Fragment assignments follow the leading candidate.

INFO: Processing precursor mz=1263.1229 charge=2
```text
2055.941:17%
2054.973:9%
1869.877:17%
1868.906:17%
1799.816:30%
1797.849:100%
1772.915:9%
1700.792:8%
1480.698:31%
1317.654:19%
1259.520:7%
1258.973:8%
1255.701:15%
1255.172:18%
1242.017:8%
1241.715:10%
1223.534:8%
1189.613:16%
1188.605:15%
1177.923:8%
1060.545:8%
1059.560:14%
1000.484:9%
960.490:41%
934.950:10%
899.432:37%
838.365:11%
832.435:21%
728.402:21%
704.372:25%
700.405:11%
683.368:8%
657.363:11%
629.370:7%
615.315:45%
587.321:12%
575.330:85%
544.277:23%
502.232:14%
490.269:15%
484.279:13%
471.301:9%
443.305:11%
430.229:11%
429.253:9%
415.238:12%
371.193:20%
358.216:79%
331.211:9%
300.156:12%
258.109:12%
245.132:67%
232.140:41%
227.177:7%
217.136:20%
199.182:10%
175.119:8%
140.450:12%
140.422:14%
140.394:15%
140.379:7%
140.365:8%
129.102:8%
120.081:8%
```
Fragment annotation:
1797.849  y15
575.330  y5
358.216  b3
245.132  b2
960.490  y8
232.140  y2
899.432  y15++
1480.698  y12
704.372  y6
728.402  b7
832.435  y7
371.193  int IGEA
217.136  a2
1317.654  y11
1868.906  y16
1189.613  y10 M+1
1188.605  y10
1059.560  y9
502.232  int QEPF
258.109  int QE
415.238  int MLIG
300.156  int IGE
657.363  b6
443.305  a4
700.405  a7
934.950  y16++
199.182  int LI-CO
2054.973  y18
471.301  b4
331.211  y3
120.081  imm F
1700.792  y14
175.119  y1
227.177  int LI
629.370  a6
Putative peptide: LMLIGEAPGYYEEVQQEPFVGR [confident]
Modifications: none | Precursor error: +0.2 ppm | Explained intensity: 69% | Cleavages seen: 17 of 21 | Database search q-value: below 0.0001 | Protein match: Type-4 uracil-DNA glycosylase (Amuc_1116, B2UR57) | Organism: Akkermansia muciniphila | Measured neutral mass: 2524.231 Da | Residues whose order the peaks leave open: L1-M2, G5-E6, G9-Y10, P18-F19

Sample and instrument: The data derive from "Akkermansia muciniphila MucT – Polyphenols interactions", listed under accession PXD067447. The sample material stems from Akkermansia muciniphila ATCC BAA-835. Conditions of this sample: strain: MucT (ATCC BAA-835); material: cells; medium: basal medium; treatment: vehicle control; time: 12 h. Enzymatic digestion was performed using trypsin. Instrument used: Orbitrap Exploris 480. Fragmentation used: HCD.